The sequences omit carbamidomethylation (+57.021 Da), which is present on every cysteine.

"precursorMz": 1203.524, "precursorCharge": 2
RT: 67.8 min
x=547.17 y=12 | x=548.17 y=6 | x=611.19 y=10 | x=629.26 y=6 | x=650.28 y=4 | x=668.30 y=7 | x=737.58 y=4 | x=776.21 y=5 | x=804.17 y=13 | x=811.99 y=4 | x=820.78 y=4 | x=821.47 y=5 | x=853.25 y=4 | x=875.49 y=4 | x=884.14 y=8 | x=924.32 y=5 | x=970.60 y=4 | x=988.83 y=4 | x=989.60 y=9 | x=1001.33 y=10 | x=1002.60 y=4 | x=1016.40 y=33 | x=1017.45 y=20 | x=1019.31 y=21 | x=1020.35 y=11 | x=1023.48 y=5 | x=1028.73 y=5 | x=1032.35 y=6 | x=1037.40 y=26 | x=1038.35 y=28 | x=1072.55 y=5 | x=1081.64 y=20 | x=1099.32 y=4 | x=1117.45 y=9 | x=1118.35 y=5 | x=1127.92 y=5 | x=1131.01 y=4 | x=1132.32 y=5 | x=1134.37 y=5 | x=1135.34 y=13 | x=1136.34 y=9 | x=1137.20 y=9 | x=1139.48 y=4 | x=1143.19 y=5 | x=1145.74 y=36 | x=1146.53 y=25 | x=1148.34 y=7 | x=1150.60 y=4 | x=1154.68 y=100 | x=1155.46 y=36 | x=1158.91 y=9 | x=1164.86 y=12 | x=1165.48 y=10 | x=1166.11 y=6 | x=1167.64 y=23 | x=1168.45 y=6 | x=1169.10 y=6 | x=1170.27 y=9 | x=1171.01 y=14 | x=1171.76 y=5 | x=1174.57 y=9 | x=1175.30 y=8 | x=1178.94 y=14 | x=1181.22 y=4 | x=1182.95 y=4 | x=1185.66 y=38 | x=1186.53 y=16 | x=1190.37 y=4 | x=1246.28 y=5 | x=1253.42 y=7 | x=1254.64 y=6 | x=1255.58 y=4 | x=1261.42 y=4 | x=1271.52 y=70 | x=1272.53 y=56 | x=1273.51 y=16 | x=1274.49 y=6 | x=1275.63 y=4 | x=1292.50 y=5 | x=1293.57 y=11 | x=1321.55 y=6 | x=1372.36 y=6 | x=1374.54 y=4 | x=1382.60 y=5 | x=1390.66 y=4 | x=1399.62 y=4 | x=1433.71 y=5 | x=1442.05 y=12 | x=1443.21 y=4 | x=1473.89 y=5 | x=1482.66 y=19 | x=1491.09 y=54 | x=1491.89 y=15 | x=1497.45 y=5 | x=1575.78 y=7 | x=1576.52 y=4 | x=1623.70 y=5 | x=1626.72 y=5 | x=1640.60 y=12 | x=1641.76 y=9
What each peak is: y5 = 547.17, y7 +EQ = 804.17, y9 +PD = 1016.40, y10 +T = 1117.45, y11 +G = 1174.57, y12 +P = 1271.52, y13 +Q = 1399.62, y16 +PGS = 1640.60, y19^2 +LGS(+79.97) = 989.60, y21^2 +SP = 1081.64, b11 = 1135.34, b14 +PGT = 1390.66, y13-17 = 1382.60, y16-17 = 1623.70, b7-98 = 668.30, b11-98 = 1037.40, b12-98 = 1134.37, b14-98 = 1292.50, b14-18 = 1372.36, parent-98^2 = 1154.68, y9 isotope = 1017.45, b11 isotope = 1136.34, y12 isotope = 1272.53, y16 isotope = 1641.76
Best candidate: EDSPLGS(+79.97)PGSQPGTPDEQPVFGK, 0.90; alternatively EDS(+79.97)PLGSPGSQPGTPDEQPVFGK, 0.10
Molecular formula: C100H153N26O41P
Theoretical neutral mass: 2405.0424 Da
Share of listed intensity explained: 39%
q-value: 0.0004
Taxon: Mus musculus
Residues the ladder does not order: E1-D2, S3-P4, L5-S7, P8-S10, P15-D16, E17-Q18, P19-K23

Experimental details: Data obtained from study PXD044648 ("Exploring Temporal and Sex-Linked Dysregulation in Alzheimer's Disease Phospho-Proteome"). Species: Mus musculus. Conditions of this sample: material: hippocampus; time: 9 months of age; extract: TiO2-enriched phosphopeptides. Enzyme: trypsin. The peptide ions were fragmented by CID; the mass spectrometer was LTQ Orbitrap Elite. Low-resolution MS/MS; allow 0.5 m/z on fragment masses.